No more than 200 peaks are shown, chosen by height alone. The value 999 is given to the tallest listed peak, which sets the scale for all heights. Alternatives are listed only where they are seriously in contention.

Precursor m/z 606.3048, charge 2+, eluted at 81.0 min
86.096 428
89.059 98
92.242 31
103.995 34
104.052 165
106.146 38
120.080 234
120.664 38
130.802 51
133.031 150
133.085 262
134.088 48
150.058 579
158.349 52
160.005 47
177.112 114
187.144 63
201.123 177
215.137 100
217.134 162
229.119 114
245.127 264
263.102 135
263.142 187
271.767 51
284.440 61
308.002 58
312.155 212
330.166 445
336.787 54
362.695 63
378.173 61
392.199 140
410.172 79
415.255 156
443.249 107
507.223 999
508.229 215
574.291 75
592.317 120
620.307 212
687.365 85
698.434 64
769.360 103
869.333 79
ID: LTDLPFFDLM
ID confidence: 99%
Not ruled out: none in contention
Chemical formula: C58H86N10O16S; Explained intensity: 77%; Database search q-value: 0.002; Specificity: one end was not made by the enzyme
Marked peaks:
Imm-L/I: 86.096
Imm-M: 104.052
Imm-F: 120.080
y1+: 150.058
a2+: 187.144
int. DL-CO: 201.123
b2+: 215.137
int. PF-CO: 217.134
int. DL: 229.119
int. PF: 245.127
int. FD: 263.102
y2+: 263.142
b3-H2O+: 312.155
b3+: 330.166
y3+: 378.173
int. PFF: 392.199
int. FFD: 410.172
a4+: 415.255
b4+: 443.249
y4-H2O+: 507.223
y4-H2O+ iso1: 508.229
int. PFFDL: 620.307
b6+: 687.365
y6+: 769.360

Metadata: The biological source of the sample is Arabidopsis thaliana. Sample conditions: material: seedlings; time: 1 week old; genotype: gyf-1 complemented with pGYF1-GYF1-GFP; treatment: GFP-Trap pull-down; extract: GFP-Trap immunoprecipitate, on-bead digest. enzyme=trypsin. The spectra come from Orbitrap Eclipse, and fragmentation was by HCD.